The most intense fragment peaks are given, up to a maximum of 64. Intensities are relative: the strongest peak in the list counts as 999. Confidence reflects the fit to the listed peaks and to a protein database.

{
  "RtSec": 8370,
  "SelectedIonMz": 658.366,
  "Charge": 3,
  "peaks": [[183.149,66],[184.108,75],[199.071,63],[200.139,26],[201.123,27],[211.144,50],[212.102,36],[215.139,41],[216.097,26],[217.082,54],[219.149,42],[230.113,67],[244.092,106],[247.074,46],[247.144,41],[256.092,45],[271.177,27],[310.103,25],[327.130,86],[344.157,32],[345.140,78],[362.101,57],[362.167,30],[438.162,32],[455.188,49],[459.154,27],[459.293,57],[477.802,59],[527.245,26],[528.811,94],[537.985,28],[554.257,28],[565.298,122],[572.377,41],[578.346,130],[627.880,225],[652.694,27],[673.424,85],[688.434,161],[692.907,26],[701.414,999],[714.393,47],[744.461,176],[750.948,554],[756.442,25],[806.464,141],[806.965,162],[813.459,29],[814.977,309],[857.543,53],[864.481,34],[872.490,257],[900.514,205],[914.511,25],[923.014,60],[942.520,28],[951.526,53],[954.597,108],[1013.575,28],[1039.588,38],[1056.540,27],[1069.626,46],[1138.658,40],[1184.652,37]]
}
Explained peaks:
199.07 → int TD-H2O
201.12 → int SI
212.10 → b3-H2O
215.14 → int TL
216.10 → int DQ-CO
217.08 → int TD
219.15 → int VF-CO
230.11 → b3
244.09 → int DQ
247.14 → int VF
271.18 → y2-NH3
327.13 → b4-H2O
345.14 → b4
455.19 → b5-H2O
528.81 → y9 2+
554.26 → b6-H2O
578.35 → y10 2+
627.88 → y11 2+
652.69 → parent-NH3 3+
688.43 → y6
692.91 → y12-NH3 2+
701.41 → y12 2+
750.95 → y13 2+
806.46 → y14-NH3 2+
806.97 → y14-NH3 2+ isotope
814.98 → y14 2+
872.49 → y15 2+
900.51 → y8
923.01 → y16 2+
942.52 → y17-H2O 2+
951.53 → y17 2+
1039.59 → y9-NH3
1056.54 → b10-NH3
1138.66 → y10-NH3
Proposed peptide: AGTDQVFVVRPDSIVTLR
ID confidence: almost certain, 99%
Theoretical neutral mass: 1972.0742 Da; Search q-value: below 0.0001; Protein's organism: Chlorobaculum tepidum; Measured neutral mass: 1972.076 Da; Stretches of unproven order: P11-D12, S13-R18
Apparently also in the isolation window: MDDPIATIAQLK (2+, m/z 658.35): b2 247.07, b3 362.10, b4 459.15, y4 459.29, y5 572.38, y6 673.42, y7 744.46, y8 857.54, y9 954.60, y10 1069.63, y11 1184.65

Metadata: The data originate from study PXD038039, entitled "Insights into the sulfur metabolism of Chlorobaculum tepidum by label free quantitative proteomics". The origin of the sample is Chlorobaculum tepidum TLS. Sample details: material: whole cell lysate; time: 20 hours post incubation. The proteins were cleaved with trypsin. Tandem mass spectra were obtained by HCD.